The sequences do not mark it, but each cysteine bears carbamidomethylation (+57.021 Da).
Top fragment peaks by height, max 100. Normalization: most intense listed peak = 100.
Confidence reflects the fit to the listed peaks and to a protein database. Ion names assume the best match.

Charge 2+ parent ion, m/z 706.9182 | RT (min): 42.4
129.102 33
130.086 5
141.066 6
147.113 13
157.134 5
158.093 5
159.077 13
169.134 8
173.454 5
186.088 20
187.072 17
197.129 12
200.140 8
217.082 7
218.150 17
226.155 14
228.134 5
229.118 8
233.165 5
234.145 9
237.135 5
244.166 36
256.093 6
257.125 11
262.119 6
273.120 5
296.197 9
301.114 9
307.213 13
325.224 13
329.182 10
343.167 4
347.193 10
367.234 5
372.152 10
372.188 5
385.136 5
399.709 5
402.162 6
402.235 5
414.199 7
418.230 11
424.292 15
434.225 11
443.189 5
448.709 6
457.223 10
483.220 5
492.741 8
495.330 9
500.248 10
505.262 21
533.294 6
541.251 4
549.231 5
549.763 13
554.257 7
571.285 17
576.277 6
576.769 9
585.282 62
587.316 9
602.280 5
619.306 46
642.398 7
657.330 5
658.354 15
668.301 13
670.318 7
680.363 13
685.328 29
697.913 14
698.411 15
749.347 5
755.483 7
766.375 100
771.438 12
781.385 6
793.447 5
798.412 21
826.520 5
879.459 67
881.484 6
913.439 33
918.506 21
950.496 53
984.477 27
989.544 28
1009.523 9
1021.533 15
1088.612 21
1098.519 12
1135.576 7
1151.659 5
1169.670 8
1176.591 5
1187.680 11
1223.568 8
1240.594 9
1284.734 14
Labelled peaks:
ion	m/z
y2	244.166
y1-H2O	129.102
y10	989.544
y9	918.506
y11	1088.612
p-NH3²⁺	698.411
b4	424.292
y7	658.354
b2	226.155
y13	1284.734
p-H2O²⁺	697.913
b3	325.224
y1	147.113
b3-H2O	307.213
y8	771.438
y12	1187.680
internal-AGQ	257.125
internal-PVV	296.197
b5	495.330
y6	587.316
b12	1169.670
b6	642.398
b7	755.483
y1-NH3	130.086
b8	826.520
internal-PVVA	367.234
y4	402.235
b12-H2O	1151.659
internal-GQS	273.120
Best match: KPVVAFIAGQSAPK [99%]
Modifications: none
Molecular formula: C66H109N17O17
Mass error: +2.2 ppm
Intensity explained: 28%
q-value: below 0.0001
Neutral mass: 1411.822 Da
Probably mixed in: KDQQANIDANAALFNSAEAK, charge 3, m/z 707.02; its peaks: y2 218.150, y3 347.193, b3 372.188, y4 418.230, b4 500.248, y5 505.262, b5 571.285, y6 619.306, b6 685.328, y7 766.375, b7 798.412, y8 879.459, b8 913.439, y9 950.496, b9 984.477, y10 1021.533, b10 1098.519, y11 1135.576, b12 1240.594

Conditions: Species in the dataset: Sulfurospirillum multivorans and Sulfurospirillum cavolei NBRC 109482. Sample conditions: material: cells; extract: crude extract, short SDS gel cleanup. The proteins were cleaved with trypsin. Measured on Orbitrap Fusion (HCD).